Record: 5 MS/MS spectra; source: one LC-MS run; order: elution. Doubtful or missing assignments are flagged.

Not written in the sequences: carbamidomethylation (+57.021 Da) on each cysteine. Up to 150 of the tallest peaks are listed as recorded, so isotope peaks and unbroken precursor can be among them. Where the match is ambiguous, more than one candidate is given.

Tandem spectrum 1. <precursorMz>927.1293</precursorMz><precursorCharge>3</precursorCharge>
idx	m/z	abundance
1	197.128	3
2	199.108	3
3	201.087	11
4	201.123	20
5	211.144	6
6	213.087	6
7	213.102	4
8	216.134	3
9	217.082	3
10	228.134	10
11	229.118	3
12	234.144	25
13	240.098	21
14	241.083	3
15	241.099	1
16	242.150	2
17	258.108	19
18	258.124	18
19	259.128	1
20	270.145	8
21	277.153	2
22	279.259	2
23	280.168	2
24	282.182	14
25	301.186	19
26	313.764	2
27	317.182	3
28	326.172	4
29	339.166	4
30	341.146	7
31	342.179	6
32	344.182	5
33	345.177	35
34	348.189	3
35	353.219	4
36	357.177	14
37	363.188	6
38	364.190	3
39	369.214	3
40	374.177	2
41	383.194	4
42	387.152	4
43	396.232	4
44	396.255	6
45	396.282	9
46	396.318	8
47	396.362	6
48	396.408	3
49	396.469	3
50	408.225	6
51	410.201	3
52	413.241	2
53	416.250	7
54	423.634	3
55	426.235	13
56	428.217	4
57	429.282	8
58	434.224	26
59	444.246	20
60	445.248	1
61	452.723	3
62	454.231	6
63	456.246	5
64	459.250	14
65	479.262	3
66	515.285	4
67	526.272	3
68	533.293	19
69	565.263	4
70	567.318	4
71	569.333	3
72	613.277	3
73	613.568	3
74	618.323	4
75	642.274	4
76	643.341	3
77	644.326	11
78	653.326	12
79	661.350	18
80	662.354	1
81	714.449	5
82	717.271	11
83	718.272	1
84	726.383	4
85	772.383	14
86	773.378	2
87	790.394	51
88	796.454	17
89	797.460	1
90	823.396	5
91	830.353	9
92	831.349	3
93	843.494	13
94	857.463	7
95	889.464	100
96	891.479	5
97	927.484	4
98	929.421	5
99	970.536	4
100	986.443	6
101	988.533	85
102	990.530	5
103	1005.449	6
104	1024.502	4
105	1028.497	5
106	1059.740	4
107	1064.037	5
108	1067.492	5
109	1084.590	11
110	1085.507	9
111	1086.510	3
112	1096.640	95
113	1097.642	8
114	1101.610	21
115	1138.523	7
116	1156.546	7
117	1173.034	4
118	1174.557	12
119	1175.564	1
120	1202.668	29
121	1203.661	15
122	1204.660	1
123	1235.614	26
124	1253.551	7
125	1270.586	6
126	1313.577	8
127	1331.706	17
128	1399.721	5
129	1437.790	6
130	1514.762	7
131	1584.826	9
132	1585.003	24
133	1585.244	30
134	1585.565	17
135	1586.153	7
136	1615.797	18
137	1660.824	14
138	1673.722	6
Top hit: WAYSPIMTTLTDDTVNLNSANARPK
Estimated probability: 90%
Explained intensity: 5%; Bonds covered: 7 of 24
Marked peaks: b2 (258.124), b2 13C (259.128), y7-NH3 (726.383), y8 (857.463), y9 (970.536), y10 (1084.590), y13 (1399.721), y14 (1514.762), y15 (1615.797)
Probable co-eluting peptide: VTVPDSSGTGDLVLNNLPGVEALTKPGK (3+), giving b2 (201.123), y3 (301.186), y4 (429.282), y7 (714.449), y8 (843.494), y11 (1096.640)

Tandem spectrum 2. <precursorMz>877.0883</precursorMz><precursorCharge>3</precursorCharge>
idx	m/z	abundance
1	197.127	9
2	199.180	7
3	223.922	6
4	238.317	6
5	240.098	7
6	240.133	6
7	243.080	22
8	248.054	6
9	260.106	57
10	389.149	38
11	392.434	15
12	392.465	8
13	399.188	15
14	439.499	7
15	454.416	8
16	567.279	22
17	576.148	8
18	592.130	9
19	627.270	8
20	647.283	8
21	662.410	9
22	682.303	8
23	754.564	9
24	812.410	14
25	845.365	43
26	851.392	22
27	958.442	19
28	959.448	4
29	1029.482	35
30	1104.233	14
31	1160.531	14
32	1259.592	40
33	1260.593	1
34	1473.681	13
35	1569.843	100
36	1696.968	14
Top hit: MQEAPVSDLGKDVVMALYDYQEK
Estimated probability: 90%
Explained intensity: 54%; Bonds covered: 10 of 22
Marked peaks: int(PV) (197.127), b2-NH3 (243.080), b2 (260.106), b3 (389.149), int(PVSD) (399.188), y4 (567.279), y5 (682.303), y6 (845.365), y7 (958.442), y7 13C (959.448), y8 (1029.482), y9 (1160.531), y10 (1259.592), y10 13C (1260.593), y12 (1473.681)

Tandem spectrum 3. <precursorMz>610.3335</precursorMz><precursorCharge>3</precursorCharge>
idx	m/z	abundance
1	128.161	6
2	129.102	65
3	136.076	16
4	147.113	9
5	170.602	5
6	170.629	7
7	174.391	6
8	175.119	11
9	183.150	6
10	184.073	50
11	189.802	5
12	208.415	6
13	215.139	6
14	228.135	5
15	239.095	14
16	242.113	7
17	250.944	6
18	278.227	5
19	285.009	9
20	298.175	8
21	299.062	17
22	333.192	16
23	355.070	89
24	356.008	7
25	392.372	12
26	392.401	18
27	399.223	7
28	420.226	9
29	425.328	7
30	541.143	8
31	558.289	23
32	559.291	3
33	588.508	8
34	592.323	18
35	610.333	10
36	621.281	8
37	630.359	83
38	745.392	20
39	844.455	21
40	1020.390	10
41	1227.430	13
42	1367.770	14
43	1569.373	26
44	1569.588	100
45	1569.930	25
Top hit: TSAANILNSLVDPISWK
Estimated probability: 90%
Explained intensity: 35%; Bonds covered: 7 of 16
Marked peaks: y1-H2O (129.102), y1 (147.113), b3-H2O (242.113), int(PIS) (298.175), y2 (333.192), y3 (420.226), b6 (558.289), b6 13C (559.291), p+++ (610.333), y5 (630.359), y6 (745.392), y7 (844.455), y12-NH3 (1367.770)

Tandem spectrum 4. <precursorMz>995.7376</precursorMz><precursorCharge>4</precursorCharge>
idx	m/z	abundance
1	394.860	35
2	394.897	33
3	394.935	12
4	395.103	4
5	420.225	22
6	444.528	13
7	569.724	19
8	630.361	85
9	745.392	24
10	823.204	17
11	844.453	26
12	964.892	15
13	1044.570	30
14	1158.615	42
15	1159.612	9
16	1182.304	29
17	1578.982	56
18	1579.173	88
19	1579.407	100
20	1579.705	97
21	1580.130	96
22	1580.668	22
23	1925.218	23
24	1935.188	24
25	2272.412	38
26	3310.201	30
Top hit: CESSVGKDNSFCYYVGGLKTSAANILNSLVDPISWK
Estimated probability: 60%
Marked peaks: y3 (420.225), y5 (630.361), y6 (745.392), y7 (844.453), y9 (1044.570), y10 (1158.615), y10 13C (1159.612)

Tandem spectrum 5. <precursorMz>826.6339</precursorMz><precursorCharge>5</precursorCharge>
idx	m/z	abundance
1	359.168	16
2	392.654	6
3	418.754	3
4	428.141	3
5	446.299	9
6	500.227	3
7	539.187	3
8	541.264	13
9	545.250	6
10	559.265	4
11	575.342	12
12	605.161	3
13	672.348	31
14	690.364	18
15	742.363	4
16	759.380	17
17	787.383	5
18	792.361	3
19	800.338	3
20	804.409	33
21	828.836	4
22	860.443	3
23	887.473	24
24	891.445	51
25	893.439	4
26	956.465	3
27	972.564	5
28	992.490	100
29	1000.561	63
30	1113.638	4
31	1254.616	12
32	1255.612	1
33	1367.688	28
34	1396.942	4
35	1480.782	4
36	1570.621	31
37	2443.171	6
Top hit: RCELISKIPNFWLTTFINHPQLSDLLTSNDESVLK
Estimated probability: 90%
Explained intensity: 73%; Bonds covered: 11 of 34
Marked peaks: y4 (446.299), int(PQLSD) (541.264), int(PNFW) (545.250), b4 (559.265), y5 (575.342), b5 (672.348), y6 (690.364), b6-NH3 (742.363), b6 (759.380), y7-NH3 (787.383), y7 (804.409), b7 (887.473), y8 (891.445), a8 (972.564), y9 (992.490), b8 (1000.561)

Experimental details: Taxon: Schistosoma mansoni. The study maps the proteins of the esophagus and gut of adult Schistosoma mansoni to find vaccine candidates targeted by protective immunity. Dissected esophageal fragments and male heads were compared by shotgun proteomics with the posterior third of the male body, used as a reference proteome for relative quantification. Sample details: material: esophageal fragment; time: adult, 45 days after mouse infection. Digestion of the proteins employed trypsin.